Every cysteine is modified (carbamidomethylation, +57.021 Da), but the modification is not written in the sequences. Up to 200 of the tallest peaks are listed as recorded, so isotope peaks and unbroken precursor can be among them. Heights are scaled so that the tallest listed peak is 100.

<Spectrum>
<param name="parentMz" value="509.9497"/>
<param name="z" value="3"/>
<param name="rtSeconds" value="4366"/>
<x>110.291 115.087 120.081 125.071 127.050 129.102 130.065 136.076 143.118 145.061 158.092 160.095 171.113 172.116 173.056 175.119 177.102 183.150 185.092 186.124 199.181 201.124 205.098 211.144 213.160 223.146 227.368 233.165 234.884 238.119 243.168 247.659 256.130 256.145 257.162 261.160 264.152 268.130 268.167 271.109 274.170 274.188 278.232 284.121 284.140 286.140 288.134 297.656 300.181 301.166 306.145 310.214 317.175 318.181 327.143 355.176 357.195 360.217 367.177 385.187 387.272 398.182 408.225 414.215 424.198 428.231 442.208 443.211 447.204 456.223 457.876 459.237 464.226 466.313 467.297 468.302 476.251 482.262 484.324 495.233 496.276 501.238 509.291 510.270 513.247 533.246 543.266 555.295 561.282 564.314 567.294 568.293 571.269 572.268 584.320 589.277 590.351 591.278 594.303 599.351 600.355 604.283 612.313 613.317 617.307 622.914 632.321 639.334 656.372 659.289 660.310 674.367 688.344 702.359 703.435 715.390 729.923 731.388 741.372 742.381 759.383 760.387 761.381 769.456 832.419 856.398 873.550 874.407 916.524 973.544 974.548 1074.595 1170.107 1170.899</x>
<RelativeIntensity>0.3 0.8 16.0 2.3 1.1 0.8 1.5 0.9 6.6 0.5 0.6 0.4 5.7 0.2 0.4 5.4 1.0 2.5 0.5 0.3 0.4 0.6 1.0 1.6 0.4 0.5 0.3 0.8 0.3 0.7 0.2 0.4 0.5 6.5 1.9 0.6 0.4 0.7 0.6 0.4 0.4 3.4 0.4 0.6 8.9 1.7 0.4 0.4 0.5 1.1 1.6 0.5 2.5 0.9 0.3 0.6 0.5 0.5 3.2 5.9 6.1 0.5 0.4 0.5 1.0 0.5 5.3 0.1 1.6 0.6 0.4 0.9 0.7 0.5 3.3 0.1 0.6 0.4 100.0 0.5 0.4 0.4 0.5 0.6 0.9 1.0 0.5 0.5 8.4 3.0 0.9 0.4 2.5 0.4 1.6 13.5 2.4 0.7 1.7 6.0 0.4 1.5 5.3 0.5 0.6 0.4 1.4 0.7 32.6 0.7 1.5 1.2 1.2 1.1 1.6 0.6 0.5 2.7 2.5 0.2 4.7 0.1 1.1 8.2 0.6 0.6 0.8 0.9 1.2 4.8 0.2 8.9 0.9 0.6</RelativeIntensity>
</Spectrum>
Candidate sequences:
1. VAPWTGFLGDPIVR (secure, 99%)
PTMs: none; Formula: C73H110N18O18; Calculated monoisotopic mass: 1526.8245 Da; Error: +1.8 ppm; Bond coverage: 12 of 13; Precursor neutral mass: 1526.827 Da
Fragment ions: y4 484.324, y6 656.372, immonium F 120.081, int. PWTGF 589.277, y10 1074.595, int. PW 284.140, y7 769.456, a2 143.118, int. PW-CO 256.145, y3 387.272, y5 599.351, int. PWT 385.187, b2 171.113, y1 175.119, b6 612.313, int. PWTG 442.208, y9 973.544, b7 759.383, y2 274.188, y4-NH3 467.297, int. PWT-H2O 367.177, a7 731.388, b7-H2O 741.372, int. PI-CO 183.150, y2-NH3 257.162, int. LGD 286.140, b6-H2O 594.303, a6 584.320, int. PI 211.144, int. TGF 306.145, y8 916.524, int. PWTGFL 702.359, int. GF 205.098, int. GF-CO 177.102, int. GFL 318.181, int. FL-CO 233.165, int. APWT 456.223, y1-NH3 158.092, b3 268.167, int. FL 261.160, int. APW 355.176, y5(2+) 300.181, y4-H2O 466.313, int. GD-CO 145.061, b5 555.295, int. PIV 310.214, b6 iso1 613.317, int. WT 288.134, int. GD 173.056, y5 iso1 600.355, int. IV 213.160, b7-H2O iso1 742.381, y9 iso1 974.548, b2 iso1 172.116, y4-NH3 iso1 468.302, b7 iso1 760.387, int. PWTG iso1 443.211

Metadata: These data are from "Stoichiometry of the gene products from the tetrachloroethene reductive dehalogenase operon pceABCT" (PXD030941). Protease for the digest: trypsin. Acquisition instrument: Orbitrap Exploris 480.